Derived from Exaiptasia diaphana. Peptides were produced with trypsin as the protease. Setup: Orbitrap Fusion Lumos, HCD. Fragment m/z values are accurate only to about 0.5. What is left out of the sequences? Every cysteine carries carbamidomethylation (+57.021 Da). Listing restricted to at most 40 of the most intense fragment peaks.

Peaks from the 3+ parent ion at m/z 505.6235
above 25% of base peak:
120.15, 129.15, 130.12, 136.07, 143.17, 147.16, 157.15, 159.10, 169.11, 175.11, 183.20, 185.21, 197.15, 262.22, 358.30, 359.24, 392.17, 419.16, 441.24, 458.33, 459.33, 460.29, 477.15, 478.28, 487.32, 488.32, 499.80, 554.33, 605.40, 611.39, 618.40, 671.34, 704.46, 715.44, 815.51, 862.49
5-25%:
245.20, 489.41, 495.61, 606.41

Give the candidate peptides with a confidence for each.
ALQAGLVSAVFPVDK
P(correct): 99%
Close rivals: none in contention

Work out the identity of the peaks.
immonium F at 120.15 | y1-18 at 129.15 | y1 at 147.16 | a2 at 157.15 | b2 at 185.21 | y2-17 at 245.20 | y2 at 262.22 | b5 at 441.24 | y4 at 458.33 | parent-18^3 at 499.80 | b6 at 554.33 | y5 at 605.40 | y5 isotope at 606.41 | b13-18^2 at 618.40 | y6 at 704.46 | y8 at 862.49

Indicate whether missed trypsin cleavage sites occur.
No, none.